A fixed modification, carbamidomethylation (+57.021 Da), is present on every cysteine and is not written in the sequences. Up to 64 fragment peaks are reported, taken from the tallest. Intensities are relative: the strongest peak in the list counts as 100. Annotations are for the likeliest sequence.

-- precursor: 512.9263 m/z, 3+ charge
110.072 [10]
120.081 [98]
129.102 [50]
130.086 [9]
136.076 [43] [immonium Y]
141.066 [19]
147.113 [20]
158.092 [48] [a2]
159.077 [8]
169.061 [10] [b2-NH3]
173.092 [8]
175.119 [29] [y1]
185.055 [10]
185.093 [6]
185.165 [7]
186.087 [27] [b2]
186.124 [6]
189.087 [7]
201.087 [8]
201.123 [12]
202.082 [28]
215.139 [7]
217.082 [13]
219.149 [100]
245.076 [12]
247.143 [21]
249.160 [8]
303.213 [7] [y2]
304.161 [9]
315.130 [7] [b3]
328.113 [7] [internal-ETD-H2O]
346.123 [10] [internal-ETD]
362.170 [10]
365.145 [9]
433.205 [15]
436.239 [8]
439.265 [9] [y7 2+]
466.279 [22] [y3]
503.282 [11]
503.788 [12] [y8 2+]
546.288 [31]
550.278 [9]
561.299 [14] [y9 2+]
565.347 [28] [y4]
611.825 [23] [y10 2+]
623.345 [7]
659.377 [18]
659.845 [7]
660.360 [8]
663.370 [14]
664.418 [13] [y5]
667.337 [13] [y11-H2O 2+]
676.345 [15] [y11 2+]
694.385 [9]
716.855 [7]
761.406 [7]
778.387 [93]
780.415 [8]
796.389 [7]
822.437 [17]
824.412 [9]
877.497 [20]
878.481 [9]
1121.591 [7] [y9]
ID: NAETDEVNVVYKR
Conf.: 0.99
Monoisotopic mass: 1535.7580 Da | Mass error: -0.6 ppm | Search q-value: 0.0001 | Neutral mass: 1535.757 Da | Residues the ladder does not order: N1-A2, V7-N8

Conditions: The protease used was trypsin.